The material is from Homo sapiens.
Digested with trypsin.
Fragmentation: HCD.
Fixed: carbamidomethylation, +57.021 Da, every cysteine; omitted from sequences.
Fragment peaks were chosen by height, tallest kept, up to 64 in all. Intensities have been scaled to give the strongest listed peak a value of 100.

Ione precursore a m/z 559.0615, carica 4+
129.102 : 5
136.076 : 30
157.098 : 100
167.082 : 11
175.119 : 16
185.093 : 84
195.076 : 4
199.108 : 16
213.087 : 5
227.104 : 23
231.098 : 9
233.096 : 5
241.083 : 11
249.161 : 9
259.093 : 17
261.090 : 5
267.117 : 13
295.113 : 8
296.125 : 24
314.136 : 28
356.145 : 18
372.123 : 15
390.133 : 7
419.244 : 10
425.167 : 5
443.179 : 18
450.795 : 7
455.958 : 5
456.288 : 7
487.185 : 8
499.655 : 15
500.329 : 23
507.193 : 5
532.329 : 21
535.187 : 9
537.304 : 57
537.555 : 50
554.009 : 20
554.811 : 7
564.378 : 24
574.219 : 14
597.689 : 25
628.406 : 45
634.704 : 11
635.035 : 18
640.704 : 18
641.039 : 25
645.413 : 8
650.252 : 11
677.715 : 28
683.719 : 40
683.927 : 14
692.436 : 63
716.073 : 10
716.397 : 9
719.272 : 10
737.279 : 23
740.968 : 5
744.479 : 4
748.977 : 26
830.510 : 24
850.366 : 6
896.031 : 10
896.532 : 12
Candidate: SPEEMYIQQKVRVLLMLR
Probability correct: 0.99
Chemical formula: C99H169N27O27S2
Mass error: +2.1 ppm
Bonds covered: 16 of 17
Species: Homo sapiens
Observed mass: 2232.217 Da
What each peak is: 136.076 [Y immonium]; 157.098 [a2+]; 167.082 [b2-H2O+]; 175.119 [y1+]; 185.093 [b2+]; 199.108 [internal PE-CO]; 227.104 [internal PE]; 231.098 [internal EE-CO]; 233.096 [internal EM-CO]; 241.083 [internal EE-H2O]; 259.093 [internal EE]; 261.090 [internal EM]; 267.117 [internal MY-CO]; 295.113 [internal MY]; 296.125 [b3-H2O+]; 314.136 [b3+]; 356.145 [internal PEE]; 372.123 [internal EEM-H2O]; 390.133 [internal EEM]; 419.244 [y3+]; 425.167 [b4-H2O+]; 443.179 [b4+]; 450.795 [y7++]; 487.185 [internal PEEM]; 499.655 [y12+++]; 500.329 [y8++]; 532.329 [y4+]; 537.304 [y17++++]; 537.555 [y17++++ M+1]; 554.009 [y13+++]; 564.378 [y9++]; 574.219 [b5+]; 597.689 [y14+++]; 628.406 [y10++]; 640.704 [y15+++]; 641.039 [y15+++ M+1]; 645.413 [y5+]; 650.252 [internal PEEMY]; 683.719 [y16+++]; 683.927 [y11-NH3++]; 692.436 [y11++]; 716.073 [y17+++]; 719.272 [b6-H2O+]; 737.279 [b6+]; 744.479 [y6+]; 748.977 [y12++]; 830.510 [y13++]; 850.366 [b7+]; 896.031 [y14++]; 896.532 [y14++ M+1]